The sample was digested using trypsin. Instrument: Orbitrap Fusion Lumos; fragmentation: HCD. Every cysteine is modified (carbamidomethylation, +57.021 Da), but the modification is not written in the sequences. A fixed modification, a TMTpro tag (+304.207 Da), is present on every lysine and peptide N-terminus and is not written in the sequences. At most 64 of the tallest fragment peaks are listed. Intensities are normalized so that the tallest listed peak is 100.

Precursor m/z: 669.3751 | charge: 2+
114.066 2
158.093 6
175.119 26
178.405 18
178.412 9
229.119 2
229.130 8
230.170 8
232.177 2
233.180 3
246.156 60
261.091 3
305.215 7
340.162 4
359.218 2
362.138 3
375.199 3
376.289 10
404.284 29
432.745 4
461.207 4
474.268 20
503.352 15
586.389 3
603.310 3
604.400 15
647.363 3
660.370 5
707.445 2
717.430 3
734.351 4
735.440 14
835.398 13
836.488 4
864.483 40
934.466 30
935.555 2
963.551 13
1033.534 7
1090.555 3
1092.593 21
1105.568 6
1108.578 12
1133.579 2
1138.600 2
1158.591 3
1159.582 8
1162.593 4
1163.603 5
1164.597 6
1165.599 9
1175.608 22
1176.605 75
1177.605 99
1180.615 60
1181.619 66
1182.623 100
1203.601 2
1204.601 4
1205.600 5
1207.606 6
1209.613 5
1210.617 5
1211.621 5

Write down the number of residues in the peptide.
9 residues in total.

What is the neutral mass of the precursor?
1336.736 Da. Working: subtract the proton mass 1.00728 from the m/z, then multiply by 2.

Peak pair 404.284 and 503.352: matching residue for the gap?
The spacing comes out at 99.068. That corresponds to valine (V), residue mass 99.068.

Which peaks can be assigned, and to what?
y2: 246.156
b5: 864.483
y8: 934.466
b1: 404.284
y1: 175.119
b7: 1092.593
y4: 474.268
b3: 604.400
b2: 503.352
b4: 735.440
y7: 835.398
b6: 963.551
a1: 376.289
y2-NH3: 229.130
cleaved tag: 305.215
y1-NH3: 158.093
p-H2O 2+: 660.370
int(VTME): 461.207
a5: 836.488
y6: 734.351
y3: 375.199
b3-H2O: 586.389
y5: 603.310
b4-H2O: 717.430
int(TME): 362.138
a4: 707.445
a6: 935.555

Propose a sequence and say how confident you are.
  VVTMEVEAR, very high, 99%